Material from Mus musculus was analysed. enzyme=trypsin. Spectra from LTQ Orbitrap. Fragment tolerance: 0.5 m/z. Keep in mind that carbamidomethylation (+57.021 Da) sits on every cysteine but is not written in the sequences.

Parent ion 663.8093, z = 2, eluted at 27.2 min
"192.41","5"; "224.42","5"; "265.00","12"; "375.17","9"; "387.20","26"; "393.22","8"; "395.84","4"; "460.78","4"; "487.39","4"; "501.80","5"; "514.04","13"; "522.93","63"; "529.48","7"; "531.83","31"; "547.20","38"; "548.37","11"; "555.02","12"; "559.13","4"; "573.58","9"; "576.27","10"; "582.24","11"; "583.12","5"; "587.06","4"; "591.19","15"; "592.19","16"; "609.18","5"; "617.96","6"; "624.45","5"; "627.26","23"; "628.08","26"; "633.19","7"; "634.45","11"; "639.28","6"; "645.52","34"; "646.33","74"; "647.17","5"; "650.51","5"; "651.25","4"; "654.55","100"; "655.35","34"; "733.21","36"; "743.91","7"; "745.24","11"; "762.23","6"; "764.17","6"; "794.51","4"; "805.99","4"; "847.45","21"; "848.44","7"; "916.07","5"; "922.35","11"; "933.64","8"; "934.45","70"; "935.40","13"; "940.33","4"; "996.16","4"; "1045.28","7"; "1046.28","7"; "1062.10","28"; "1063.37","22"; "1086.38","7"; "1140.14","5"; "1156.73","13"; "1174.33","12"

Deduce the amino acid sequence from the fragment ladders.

Taking the precursor at m/z 663.8093 with its charge of 2+, we get a neutral mass of 1325.604 Da.

y series, read from the C-terminus, beginning at water plus a proton (19.018):
y? 387.20: +368.18 = a gap, not read here
y? 547.20: +160.00 = C(+57.02)
y? 646.33: +99.13 = V
y? 733.21: +86.88 = S
y? 847.45: +114.24 = N
y? 934.45: +87.00 = S
From the last y ion to the intact peptide (MH+): 392.16 = a gap, not read here

b ladder from the N-terminus, baseline proton = 1.007:
b2 265.00: +263.99 = a gap that fits T + Y (order open)
b3 393.22: +128.22 = K/Q
b? 940.33: +547.11 = a gap, not read here
b? 1174.33: +234.00 = a gap that fits A + Y, or F + S, or H + P, or M(+15.99) + S (order open)
Going from the last b ion to the whole peptide (MH+ minus water): 134.27 = a gap, not read here

Sequence with mass gaps: [263.99 Da](K/Q)SNSVC[234.00 Da][134.27 Da].

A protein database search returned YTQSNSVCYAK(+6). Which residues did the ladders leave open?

YT accounts for the 263.99 gap (calc. 264.111).
YA accounts for the 234.00 gap (calc. 234.100).
K(+6) accounts for the 134.27 gap (calc. 134.115).
Peptide mass: 1325.602 Da (calculated).

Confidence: 99%
Matched peaks: 387.20 = y3, 547.20 = y4, 646.33 = y5, 733.21 = y6, 847.45 = y7, 934.45 = y8, 531.83 = y9^2+, 582.24 = y10^2+, 265.00 = b2, 393.22 = b3, 940.33 = b8, 1174.33 = b10, 522.93 = y9-18^2+, 375.17 = b3-18, 576.27 = b5-18, 762.23 = b7-18, 922.35 = b8-18, 1086.38 = b9-17, 654.55 = precursor-18^2+, 548.37 = y4 isotope, 647.17 = y5 isotope, 848.44 = y7 isotope, 935.40 = y8 isotope